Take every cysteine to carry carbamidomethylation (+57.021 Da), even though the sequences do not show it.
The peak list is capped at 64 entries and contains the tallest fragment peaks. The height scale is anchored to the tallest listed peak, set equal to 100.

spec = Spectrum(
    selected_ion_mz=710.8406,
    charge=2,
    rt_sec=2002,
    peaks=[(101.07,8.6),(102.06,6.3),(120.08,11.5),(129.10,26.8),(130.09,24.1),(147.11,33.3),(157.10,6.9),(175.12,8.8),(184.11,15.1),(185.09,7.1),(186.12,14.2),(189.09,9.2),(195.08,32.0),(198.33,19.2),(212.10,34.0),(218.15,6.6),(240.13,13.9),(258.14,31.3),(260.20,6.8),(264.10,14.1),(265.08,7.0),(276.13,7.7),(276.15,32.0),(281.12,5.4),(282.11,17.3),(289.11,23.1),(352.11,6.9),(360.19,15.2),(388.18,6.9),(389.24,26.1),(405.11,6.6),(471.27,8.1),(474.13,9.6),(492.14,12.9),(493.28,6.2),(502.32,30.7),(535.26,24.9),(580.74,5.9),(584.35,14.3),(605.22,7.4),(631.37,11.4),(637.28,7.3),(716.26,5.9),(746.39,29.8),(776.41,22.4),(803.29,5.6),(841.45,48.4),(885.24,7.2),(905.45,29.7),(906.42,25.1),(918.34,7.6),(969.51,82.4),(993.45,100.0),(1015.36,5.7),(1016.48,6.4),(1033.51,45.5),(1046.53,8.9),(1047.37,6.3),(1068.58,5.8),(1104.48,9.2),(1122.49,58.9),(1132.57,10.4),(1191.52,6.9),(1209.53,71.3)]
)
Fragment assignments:
* 175.12 = y1
* 535.26 = y4
* 776.41 = y6
* 905.45 = y7
* 1033.51 = y8
* 1132.57 = y9
* 289.11 = b3
* 388.18 = b4
* 471.27 = y4-CH4SO
* 584.35 = y5-CH4SO
* 841.45 = y7-CH4SO
* 969.51 = y8-CH4SO
* 1016.48 = y8-NH3
* 1068.58 = y9-CH4SO
* 360.19 = a4
* 101.07 = imm. Q
* 102.06 = imm. E
Candidates, best first:
  SSNVQEQINM(ox)VR (confidence 0.90)
Mods: oxidation on M10 | Monoisotopic mass: 1419.6776 Da | Precursor mass error: -7.7 ppm | Protein's organism: Schistosoma mansoni | Neutral mass: 1419.667 Da | Stretches of unproven order: S1-N3, Q7-I8, N9-V11
Further peaks fit a co-eluting peptide: NPSESCDELIEK/2 at m/z 710.81, with y1 147.11, b2 212.10, y2 276.15, y3 389.24, y4 502.32, y5 631.37, y6 746.39, y7 906.42, y8 993.45, y9 1122.49, y10 1209.53

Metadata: The material is from Schistosoma mansoni. Conditions of this sample: material: esophageal fragment of adult worm; time: adult, 45 days after mouse infection. Enzyme: trypsin. The instrument was Q Exactive HF.